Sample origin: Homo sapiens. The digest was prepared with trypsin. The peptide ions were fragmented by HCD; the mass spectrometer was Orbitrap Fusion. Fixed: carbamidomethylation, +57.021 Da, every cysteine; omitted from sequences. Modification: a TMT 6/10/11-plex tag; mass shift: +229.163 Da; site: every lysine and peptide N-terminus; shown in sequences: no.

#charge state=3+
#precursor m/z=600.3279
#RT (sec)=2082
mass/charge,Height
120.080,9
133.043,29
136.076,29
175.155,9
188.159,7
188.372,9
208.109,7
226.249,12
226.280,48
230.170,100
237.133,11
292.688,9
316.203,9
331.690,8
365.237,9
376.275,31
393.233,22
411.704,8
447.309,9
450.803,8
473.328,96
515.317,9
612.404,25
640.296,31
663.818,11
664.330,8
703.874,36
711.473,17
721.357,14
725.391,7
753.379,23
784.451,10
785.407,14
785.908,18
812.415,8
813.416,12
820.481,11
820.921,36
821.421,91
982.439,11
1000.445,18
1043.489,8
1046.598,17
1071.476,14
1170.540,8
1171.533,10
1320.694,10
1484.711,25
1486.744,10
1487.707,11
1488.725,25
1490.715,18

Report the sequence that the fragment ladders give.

Precursor m/z 600.3279, charge 3+, neutral mass 1797.962 Da.

The y ladder begins at 19.018 (water plus a proton) and is read from the C-terminus:
y1 376.275: +357.257 = K(+229.16)
y2 473.328: +97.053 = P
y 1046.598: +573.270 = a stretch of undetermined residues
MH+ - last y ion: 752.37 = a stretch of undetermined residues

b ladder from the N-terminus, baseline proton = 1.007:
b1 393.233: +392.226 = Y with the terminal +229.16
b3 640.296: +247.063 = perhaps C(+57.02) + S (order unknown)
b4 753.379: +113.083 = L/I
b6 1000.445: +247.066 = perhaps C(+57.02) + S (order unknown)
b7 1071.476: +71.031 = A
b8 1170.540: +99.064 = V
Mass difference, last b ion to MH+ minus H2O: 610.42 = a stretch of undetermined residues

b 1170.540 plus y 473.328 differs from the neutral mass plus two protons by 156.11 = R

These singly charged ions give only part of the sequence: Y<gap 247.063>L<gap 247.066>AVRPK. L stands for leucine or isoleucine, which have the same mass.

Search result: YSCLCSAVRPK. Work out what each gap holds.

247.063: SC(+57.02), 247.063 by calculation
247.066: C(+57.02)S, 247.063 by calculation
Total: 1797.964 Da calculated, 1797.962 Da from the precursor.

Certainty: 99%
Fragment ions: 230.170 (whole tag), 473.328 (y2), 703.874 (y10^2), 640.296 (b3), 376.275 (y1), 133.043 (imm(C(cam))), 136.076 (imm(Y)), 612.404 (y3-NH3), 753.379 (b4), 393.233 (b1), 1000.445 (b6), 711.473 (y4-NH3), 1046.598 (y7), 1071.476 (b7), 982.439 (b6-H2O), 365.237 (a1), 1043.489 (a7), 1170.540 (b8)